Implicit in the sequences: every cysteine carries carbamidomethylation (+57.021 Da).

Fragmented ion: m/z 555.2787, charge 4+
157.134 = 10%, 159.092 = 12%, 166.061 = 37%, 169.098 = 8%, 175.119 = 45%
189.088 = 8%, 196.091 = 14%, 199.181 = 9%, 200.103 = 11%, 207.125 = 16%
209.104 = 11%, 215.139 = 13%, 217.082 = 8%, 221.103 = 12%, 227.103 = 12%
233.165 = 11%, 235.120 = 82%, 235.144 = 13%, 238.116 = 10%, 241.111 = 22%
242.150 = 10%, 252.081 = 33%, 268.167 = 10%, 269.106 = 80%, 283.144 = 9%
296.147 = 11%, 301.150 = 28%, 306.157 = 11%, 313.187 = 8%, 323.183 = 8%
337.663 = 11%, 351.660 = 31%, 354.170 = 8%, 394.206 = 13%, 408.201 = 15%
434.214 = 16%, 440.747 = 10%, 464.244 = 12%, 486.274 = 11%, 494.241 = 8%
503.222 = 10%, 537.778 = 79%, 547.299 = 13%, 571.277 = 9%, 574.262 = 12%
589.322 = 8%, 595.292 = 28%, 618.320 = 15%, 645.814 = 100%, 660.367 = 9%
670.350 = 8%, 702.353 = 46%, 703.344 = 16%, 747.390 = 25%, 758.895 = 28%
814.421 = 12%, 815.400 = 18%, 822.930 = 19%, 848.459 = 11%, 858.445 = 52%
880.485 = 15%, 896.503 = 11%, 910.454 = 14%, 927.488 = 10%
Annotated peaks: y1 175.119, y7 927.488, y7++ 464.244, y8++ 537.778, y9++ 595.292, y10++ 645.814, y11++ 702.353, y12++ 758.895, y13++ 822.930, y14++ 858.445, y15+++ 618.320, b2 269.106, b4 503.222, b5 574.262, b6++ 351.660, b7 815.400, b7++ 408.201, y4-NH3 589.322, y5-NH3 660.367, y6-NH3 747.390, y13-NH3++ 814.421, a2 241.111, internal TD-CO 189.088, internal AQ 200.103, internal HP-CO 207.125, internal HA 209.104, internal IT 215.139, internal TD 217.082, internal HP 235.120, internal QL 242.150, internal PHA 306.157, internal AQL 313.187, internal PHAQ 434.214, internal PHAQL 547.299
Suggested sequence: MHPHAQLITDFYSAFQRR
Conf.: 99%
Runners-up: nothing close
PTMs: none | Chemical formula: C100H148N30O26S | Theoretical neutral mass: 2217.0902 Da | Precursor mass error: -2.0 ppm | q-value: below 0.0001 | Protein: SnoaL-like domain-containing protein (MXAN_7348, Q1CVW7) | Protein positions: 1-18

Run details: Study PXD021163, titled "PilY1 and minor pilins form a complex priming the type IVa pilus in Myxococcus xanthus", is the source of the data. The sample is from Myxococcus xanthus DK 1622. Experimental condition: strain: DK1622 derivative. The sample was digested using trypsin. Acquisition instrument: Q Exactive.